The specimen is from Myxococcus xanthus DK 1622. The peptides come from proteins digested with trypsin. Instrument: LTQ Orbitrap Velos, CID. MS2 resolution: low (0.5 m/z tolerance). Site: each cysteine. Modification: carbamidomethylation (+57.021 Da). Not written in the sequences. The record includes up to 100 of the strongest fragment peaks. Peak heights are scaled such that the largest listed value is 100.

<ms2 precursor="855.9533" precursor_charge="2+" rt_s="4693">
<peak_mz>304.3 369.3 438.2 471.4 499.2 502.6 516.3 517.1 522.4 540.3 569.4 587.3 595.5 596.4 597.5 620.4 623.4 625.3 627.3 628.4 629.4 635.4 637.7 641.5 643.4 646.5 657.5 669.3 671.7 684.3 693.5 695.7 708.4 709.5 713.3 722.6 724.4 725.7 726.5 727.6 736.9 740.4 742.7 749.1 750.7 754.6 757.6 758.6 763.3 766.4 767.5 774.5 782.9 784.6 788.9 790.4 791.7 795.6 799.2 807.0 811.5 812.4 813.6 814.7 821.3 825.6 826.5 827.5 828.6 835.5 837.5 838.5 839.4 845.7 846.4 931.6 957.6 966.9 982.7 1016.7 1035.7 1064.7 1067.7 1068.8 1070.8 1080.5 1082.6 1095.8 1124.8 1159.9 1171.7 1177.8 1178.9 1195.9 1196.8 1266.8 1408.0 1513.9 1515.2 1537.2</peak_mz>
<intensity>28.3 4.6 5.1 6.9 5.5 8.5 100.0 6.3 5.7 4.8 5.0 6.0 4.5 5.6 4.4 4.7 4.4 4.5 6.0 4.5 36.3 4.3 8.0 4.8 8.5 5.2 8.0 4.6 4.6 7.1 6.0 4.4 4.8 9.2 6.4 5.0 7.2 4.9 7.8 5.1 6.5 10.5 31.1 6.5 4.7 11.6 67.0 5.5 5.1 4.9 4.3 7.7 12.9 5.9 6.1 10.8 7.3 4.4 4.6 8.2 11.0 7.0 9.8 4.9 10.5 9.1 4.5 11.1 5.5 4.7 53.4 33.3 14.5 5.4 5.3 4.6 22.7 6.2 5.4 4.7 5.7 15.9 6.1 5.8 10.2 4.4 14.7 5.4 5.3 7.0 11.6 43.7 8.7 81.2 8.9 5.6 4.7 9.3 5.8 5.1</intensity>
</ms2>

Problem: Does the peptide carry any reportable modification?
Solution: No modification to report.

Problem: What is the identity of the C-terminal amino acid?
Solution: R, that is, arginine.

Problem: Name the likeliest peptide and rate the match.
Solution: GATGGPVTLSQIIPDER
Confidence in the match: confident, 99%

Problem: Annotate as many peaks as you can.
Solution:
304.3	y2
516.3	y4
629.4	y5
742.7	y6
957.6	y8
1070.8	y9
1171.7	y10
827.5	y16²⁺
540.3	b7
641.5	b8
754.6	b9
1082.6	b12
1195.9	b13
724.4	y6-H2O
522.4	b7-H2O
623.4	b8-H2O
1064.7	b12-H2O
1177.8	b13-H2O
813.6	a10
1178.9	b13-H2O iso1
1196.8	b13 iso1

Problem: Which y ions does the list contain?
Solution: y2, y4, y5, y6, y8, y9, y10 and y16.

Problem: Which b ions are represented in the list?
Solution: b7, b8, b9, b12 and b13.

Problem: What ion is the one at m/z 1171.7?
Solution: The ion at m/z 1171.7 is y10, corresponding to the last 10 residues (TLSQIIPDER), charge 1+.